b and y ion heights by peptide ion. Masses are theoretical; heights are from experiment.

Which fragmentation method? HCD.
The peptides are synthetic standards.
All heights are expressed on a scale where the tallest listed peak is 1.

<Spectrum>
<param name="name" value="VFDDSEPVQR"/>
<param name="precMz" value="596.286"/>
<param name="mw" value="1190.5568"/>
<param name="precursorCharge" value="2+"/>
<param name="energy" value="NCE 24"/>
<mz>175.119 247.144 303.178 362.171 477.198 499.299 546.751 628.341 693.273 715.373 830.400 945.427 1092.496</mz>
<relInt>0.030 0.380 0.050 0.150 0.070 0.430 0.170 0.130 0.060 0.190 0.220 1.000 0.140</relInt>
<label>"y(1)" "b(2)" "y(2)" "b(3)" "b(4)" "y(4)" "y(9)(2+)" "y(5)" "b(6)" "y(6)" "y(7)" "y(8)" "y(9)"</label>
</Spectrum>

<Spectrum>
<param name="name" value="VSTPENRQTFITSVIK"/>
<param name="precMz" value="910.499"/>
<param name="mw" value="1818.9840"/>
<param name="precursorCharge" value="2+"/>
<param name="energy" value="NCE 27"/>
<mz>147.113 187.108 260.197 288.155 359.265 446.297 547.345 580.788 637.330 653.878 660.429 687.854 731.370 766.925 780.904 817.449 837.446 860.965 912.453 1013.501 1160.569 1273.654 1306.748 1374.701 1461.733 1532.843 1560.802 1673.886</mz>
<relInt>0.510 0.160 1.000 0.110 0.140 0.210 0.310 0.200 0.390 0.110 0.100 0.220 0.120 0.440 0.160 0.110 0.090 0.120 0.090 0.170 0.290 0.490 0.110 0.200 0.130 0.290 0.650 0.320</relInt>
<label>"y(1)" "b(2)" "y(2)" "b(3)" "y(3)" "y(4)" "y(5)" "b(10)(2+)" "b(11)(2+)" "y(11)(2+)" "y(6)" "b(12)(2+)" "b(13)(2+)" "y(13)(2+)" "b(14)(2+)" "y(14)(2+)" "b(15)(2+)" "y(15)(2+)" "b(8)" "b(9)" "b(10)" "b(11)" "y(11)" "b(12)" "b(13)" "y(13)" "b(14)" "b(15)"</label>
</Spectrum>

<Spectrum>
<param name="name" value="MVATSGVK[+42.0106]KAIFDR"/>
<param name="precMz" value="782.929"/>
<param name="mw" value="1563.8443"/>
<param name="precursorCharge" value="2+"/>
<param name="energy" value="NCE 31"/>
<mz>175.119 231.116 302.153 437.214 460.272 538.317 581.833 621.336 632.356 667.875 717.409 749.430 919.536 1018.604 1075.626 1162.658 1263.706 1334.743</mz>
<relInt>0.360 0.450 0.140 0.150 0.070 0.110 0.330 0.520 0.490 1.000 0.300 0.490 0.490 0.100 0.630 0.710 0.430 0.750</relInt>
<label>"y(1)" "b(2)" "b(3)" "y(3)" "y(7)(2+)" "y(9)(2+)" "y(10)(2+)" "y(5)" "y(11)(2+)" "y(12)(2+)" "y(13)(2+)" "y(6)" "y(7)" "y(8)" "y(9)" "y(10)" "y(11)" "y(12)"</label>
</Spectrum>

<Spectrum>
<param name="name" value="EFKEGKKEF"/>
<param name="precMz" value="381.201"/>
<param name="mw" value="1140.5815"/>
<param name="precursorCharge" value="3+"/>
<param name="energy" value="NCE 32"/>
<mz>166.086 277.118 304.674 360.190 423.224 424.237 433.243 488.759 608.340 719.372 737.383</mz>
<relInt>1.000 0.250 0.330 0.630 0.370 0.400 0.400 0.860 0.160 0.120 0.120</relInt>
<label>"y(1)" "b(2)" "y(5)(2+)" "b(6)(2+)" "y(3)" "b(7)(2+)" "y(7)(2+)" "b(8)(2+)" "y(5)" "b(6)" "y(6)"</label>
</Spectrum>